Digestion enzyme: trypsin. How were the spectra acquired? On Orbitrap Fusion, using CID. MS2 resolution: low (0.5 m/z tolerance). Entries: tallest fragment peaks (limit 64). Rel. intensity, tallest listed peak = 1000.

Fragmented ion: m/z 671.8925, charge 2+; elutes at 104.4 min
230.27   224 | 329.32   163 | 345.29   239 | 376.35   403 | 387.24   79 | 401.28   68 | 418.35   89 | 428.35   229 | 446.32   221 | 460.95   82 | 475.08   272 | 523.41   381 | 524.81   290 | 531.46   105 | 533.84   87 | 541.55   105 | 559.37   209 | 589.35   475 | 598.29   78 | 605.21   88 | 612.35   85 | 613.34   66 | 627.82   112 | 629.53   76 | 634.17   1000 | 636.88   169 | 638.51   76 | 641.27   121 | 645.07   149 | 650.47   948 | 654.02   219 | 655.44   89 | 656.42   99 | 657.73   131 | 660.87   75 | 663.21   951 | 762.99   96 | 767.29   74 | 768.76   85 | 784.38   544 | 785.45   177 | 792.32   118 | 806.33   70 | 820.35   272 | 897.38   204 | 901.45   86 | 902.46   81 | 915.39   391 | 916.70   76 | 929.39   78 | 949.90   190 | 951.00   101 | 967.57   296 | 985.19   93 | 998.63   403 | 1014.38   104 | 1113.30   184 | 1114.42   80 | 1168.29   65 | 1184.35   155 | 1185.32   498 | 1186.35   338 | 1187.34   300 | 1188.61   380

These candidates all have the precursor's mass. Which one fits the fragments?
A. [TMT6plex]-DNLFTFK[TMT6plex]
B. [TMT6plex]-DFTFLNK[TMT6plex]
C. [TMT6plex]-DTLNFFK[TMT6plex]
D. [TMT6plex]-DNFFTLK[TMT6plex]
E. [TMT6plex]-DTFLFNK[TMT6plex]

C, that is, [TMT6plex]-DTLNFFK[TMT6plex]. Compare the matched b and y ions: 6 for A, 4 for B, 10 for C, 4 for D and 6 for E.

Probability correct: 0.98
Identified fragments:
- parent-H2O++, 663.21
- y4, 784.38
- y6, 998.63
- y1, 376.35
- y2, 523.41
- b6, 967.57
- b5, 820.35
- b1, 345.29
- b2-H2O, 428.35
- b2, 446.32
- b3, 559.37
- y4 iso1, 785.45
- a3, 531.46
- b4-NH3, 656.42
- b4-H2O, 655.44
- a2, 418.35